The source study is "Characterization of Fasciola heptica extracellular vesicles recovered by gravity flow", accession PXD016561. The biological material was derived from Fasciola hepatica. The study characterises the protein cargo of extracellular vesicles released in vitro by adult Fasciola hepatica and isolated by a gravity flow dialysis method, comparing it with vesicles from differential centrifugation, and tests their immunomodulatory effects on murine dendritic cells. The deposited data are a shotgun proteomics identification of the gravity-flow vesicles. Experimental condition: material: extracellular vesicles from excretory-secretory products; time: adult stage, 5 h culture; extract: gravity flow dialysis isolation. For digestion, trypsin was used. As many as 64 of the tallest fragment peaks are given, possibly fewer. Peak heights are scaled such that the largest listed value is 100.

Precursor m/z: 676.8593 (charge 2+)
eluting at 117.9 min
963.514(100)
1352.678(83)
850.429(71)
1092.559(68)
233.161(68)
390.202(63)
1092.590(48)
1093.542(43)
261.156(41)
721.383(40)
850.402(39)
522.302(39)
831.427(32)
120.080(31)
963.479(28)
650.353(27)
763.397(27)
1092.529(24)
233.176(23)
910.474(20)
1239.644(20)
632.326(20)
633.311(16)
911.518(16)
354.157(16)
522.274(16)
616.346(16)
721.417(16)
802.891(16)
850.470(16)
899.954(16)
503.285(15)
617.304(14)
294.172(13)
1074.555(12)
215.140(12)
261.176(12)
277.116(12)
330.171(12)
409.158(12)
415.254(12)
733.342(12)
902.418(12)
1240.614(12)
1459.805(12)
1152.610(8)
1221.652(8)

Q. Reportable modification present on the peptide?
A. No reportable modification.

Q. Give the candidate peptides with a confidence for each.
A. {"LFELEAQDLFK": "99%"}

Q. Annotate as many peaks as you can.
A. 522.302 y4; 650.353 y5; 721.383 y6; 850.429 y7; 963.514 y8; 1092.559 y9; 1239.644 y10; 261.156 b2; 390.202 b3; 503.285 b4; 632.326 b5; 831.427 b7; 1074.555 y9-H2O; 233.161 a2; 277.116 int. FE; 120.080 imm. F